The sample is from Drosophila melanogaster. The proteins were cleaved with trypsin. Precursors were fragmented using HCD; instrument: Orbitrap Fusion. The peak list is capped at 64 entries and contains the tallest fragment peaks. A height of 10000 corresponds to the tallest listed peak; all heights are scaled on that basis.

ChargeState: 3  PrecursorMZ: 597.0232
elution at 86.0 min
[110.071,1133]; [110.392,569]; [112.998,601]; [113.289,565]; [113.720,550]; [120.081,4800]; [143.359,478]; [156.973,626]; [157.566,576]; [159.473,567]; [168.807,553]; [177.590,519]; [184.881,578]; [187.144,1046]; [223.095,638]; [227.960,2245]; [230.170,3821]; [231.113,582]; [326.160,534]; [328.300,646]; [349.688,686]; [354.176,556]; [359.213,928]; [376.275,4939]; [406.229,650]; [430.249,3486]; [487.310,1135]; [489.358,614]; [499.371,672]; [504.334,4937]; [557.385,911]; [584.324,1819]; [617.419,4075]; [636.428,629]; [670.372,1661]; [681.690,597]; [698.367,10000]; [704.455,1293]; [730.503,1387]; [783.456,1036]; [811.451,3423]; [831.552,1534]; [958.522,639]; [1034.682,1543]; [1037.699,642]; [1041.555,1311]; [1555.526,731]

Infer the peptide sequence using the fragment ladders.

Precursor (3+) at m/z 597.0232: neutral mass 1788.048 Da.

Starting from water plus a proton (19.018), the y series reads from the C-terminus:
y1 376.275: +357.257 = K(+229.16)
y2 504.334: +128.059 = Q
y3 617.419: +113.085 = L/I
y4 730.503: +113.084 = L/I
y5 831.552: +101.049 = T
What is left from the last y ion to MH+: 957.50 = an open gap

The b-ion series, read from the N-terminus, with a start of 1.007 (one proton):
b1 359.213: +358.206 = E with the terminal +229.16
b2 430.249: +71.036 = A
b4 584.324: +154.075 = a gap that could be G + P
b5 698.367: +114.043 = N
b6 811.451: +113.084 = L/I
b7 958.522: +147.071 = F

Result: (+229.16)-EA<gap 154.075>NLFTLLQK(+229.16), incomplete where a mass is shown. Read L as L or I.

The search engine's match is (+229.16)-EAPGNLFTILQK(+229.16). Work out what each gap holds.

Gap 154.075 -> PG (154.074)
Peptide mass: 1788.055 Da (calculated).

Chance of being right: 99%
Annotated peaks: b5 (698.367) | y1 (376.275) | y2 (504.334) | imm(F) (120.081) | y3 (617.419) | cleaved tag (230.170) | b2 (430.249) | b6 (811.451) | b4 (584.324) | a5 (670.372) | y5 (831.552) | y4 (730.503) | b8-H2O (1041.555) | y2-NH3 (487.310) | a6 (783.456) | b1 (359.213) | b7 (958.522)